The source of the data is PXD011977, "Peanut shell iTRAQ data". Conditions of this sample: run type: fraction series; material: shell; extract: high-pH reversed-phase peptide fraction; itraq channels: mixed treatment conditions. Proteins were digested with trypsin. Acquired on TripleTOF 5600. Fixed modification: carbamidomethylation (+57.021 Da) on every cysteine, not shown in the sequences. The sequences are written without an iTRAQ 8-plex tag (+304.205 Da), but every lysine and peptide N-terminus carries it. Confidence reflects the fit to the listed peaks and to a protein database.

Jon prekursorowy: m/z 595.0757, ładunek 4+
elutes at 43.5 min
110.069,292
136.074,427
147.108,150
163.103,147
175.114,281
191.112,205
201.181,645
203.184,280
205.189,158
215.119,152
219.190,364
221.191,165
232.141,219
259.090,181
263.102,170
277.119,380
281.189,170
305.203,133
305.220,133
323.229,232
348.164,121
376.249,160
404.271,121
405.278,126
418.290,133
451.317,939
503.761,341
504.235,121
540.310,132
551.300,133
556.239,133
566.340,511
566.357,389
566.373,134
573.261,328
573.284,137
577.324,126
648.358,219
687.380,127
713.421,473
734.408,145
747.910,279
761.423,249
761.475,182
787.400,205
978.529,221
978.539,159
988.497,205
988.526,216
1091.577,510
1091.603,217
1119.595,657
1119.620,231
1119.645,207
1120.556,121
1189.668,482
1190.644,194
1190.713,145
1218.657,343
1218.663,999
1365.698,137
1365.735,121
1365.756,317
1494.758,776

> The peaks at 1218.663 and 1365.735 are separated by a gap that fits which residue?
Here the gap is 147.072, a match for phenylalanine (F) with its residue mass of 147.068.

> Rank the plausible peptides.
AEREESLVFEVAFDK, near certain, 99%

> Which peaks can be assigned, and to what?
451.317  y1+
566.340  y2+
713.421  y3+
376.249  b1+
503.761  b6++
1119.595  b7+
1218.663  b8+
1365.735  b9+
1494.758  b10+
988.497  b6-H2O+
551.300  b7-H2O++
1091.603  a7+

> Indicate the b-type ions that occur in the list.
b1, b6, b7, b8, b9 and b10.

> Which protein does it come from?
Tyrosinase copper-binding domain-containing protein (Ahy_B03g063277, A0A444ZWV1), residues 470 to 484.

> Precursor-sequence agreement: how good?
The deviation from the calculated m/z of 595.0769 is -2.1 ppm.

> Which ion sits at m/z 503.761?
At m/z 503.761: b6++, corresponding to the first 6 residues (AEREES), charge 2+.